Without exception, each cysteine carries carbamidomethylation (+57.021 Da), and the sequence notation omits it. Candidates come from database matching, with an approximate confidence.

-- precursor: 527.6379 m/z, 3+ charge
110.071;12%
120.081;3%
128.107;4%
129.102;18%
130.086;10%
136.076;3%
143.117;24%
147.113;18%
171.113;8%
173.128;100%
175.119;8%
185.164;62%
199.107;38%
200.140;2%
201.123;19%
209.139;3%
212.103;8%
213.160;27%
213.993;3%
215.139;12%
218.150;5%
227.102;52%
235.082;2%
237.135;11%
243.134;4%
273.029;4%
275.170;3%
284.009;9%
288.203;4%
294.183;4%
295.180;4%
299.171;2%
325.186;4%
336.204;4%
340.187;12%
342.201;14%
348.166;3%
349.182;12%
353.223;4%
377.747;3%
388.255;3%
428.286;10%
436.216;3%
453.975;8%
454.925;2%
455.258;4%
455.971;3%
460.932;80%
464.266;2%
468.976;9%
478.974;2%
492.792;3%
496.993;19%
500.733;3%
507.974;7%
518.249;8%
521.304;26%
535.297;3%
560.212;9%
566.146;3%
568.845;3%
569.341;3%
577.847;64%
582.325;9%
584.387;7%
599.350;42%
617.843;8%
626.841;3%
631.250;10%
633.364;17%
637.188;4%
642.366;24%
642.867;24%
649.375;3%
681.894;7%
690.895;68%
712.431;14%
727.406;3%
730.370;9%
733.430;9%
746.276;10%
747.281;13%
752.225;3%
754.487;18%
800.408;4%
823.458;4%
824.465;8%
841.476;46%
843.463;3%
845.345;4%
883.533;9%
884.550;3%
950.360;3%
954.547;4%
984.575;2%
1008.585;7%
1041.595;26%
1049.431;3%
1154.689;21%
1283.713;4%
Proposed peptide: TVPELGTEGLRPLAK [0.99]
Mods: none
Formula: C70H121N19O22
From protein: Isochorismatase domain-containing protein 2 (ISOC2, Q96AB3)
Assigned peaks: 129.102 (y1-H2O), 130.086 (y1-NH3), 147.113 (y1), 173.128 (a2), 200.140 (y2-H2O), 201.123 (b2), 218.150 (y2), 340.187 (int PEL), 377.747 (y7++), 428.286 (y4), 460.932 (y13+++), 492.792 (y9++), 521.304 (y10++), 568.845 (y11-H2O++), 569.341 (y11-NH3++), 577.847 (y11++), 584.387 (y5), 633.364 (y12-H2O++), 642.366 (y12++), 642.867 (y12++ M+1), 681.894 (y13-H2O++), 690.895 (y13++), 754.487 (y7), 883.533 (y8), 984.575 (y9), 1041.595 (y10), 1154.689 (y11), 1283.713 (y12)

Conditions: The sample was taken from Homo sapiens. Fragmented by HCD.